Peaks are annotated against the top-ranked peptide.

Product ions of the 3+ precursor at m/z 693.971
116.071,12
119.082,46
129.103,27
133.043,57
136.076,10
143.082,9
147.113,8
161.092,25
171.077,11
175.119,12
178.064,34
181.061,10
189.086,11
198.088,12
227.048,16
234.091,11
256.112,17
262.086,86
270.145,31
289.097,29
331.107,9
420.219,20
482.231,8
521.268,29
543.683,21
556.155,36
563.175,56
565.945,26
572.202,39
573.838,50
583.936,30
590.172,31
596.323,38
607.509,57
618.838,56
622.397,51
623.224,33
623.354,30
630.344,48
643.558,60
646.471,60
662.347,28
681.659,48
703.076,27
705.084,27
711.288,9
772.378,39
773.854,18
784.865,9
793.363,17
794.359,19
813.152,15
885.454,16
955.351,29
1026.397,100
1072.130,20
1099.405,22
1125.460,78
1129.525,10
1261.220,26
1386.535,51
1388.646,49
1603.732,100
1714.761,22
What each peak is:
ion	m/z
C(cam) immonium	133.043
a2	161.092
b2-H2O	171.077
y1	175.119
b2	189.086
b3-H2O	331.107
y4	420.219
y5	521.268
y7	772.378
y15++	773.854
y16-H2O++	793.363
y8	885.454
y10	1129.525
y13	1388.646
y16	1603.732
y17-NH3	1714.761
Candidates:
- STC[Carbamidomethyl]QGGTGTTEDINHTSASR	99%
Modified residues: carbamidomethylation on C3
Chemical formula: C79H130N28O36S
Theoretical neutral mass: 2078.8923 Da
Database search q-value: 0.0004
From protein: PDZ domain-containing protein (TB927.1.4280, Q4GYF0)
Protein positions: 204-223
Residues whose order the peaks leave open: S1-T2, C3-Q4, G6-T7, G8-T10, E11-D12, N14-H15, S17-S19

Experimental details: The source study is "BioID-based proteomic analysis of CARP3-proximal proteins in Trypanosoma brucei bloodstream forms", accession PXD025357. Species: Trypanosoma brucei. Experimental condition: material: cells; time: bloodstream form. Cleaved with trypsin. Measurements were performed with Q Exactive as the instrument. Fragment m/z values are singly charged equivalents where a charge could be assigned, and as recorded otherwise.